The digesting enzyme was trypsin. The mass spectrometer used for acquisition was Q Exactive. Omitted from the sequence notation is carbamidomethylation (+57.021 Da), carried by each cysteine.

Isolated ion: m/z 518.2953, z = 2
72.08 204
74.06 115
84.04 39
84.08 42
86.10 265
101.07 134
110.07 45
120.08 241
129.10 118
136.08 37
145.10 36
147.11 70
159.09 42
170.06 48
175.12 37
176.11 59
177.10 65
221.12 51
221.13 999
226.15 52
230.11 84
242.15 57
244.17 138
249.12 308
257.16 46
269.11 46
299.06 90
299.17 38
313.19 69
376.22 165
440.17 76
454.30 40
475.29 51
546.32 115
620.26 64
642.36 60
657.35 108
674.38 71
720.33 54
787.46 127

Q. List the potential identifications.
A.
#1 TFIQAVTQK (confidence 99%)

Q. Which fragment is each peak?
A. 147.11 y1; 376.22 y3; 475.29 y4; 546.32 y5; 674.38 y6; 787.46 y7; 249.12 b2; 129.10 y1-18; 257.16 y2-18; 657.35 y6-17; 642.36 b6-18; 74.06 a1; 221.13 a2; 230.11 int. TQ; 242.15 int. IQ; 299.17 int. QAV; 313.19 int. IQA; 72.08 imm(V); 84.04 imm(Q-17); 84.08 imm(K-17); 86.10 imm(L/I); 101.07 imm(Q); 120.08 imm(F)

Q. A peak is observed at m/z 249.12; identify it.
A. The ion b2 accounts for m/z 249.12: the first 2 residues (TF), charge 1+.

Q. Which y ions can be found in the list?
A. y1, y3, y4, y5, y6 and y7.

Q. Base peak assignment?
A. The ion observed at m/z 221.13 is a2. It represents the first 2 residues (TF), charge 1+, minus CO.

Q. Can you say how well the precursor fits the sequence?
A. The calculated m/z equals 518.2953; accordingly, the error equals 0.0 ppm.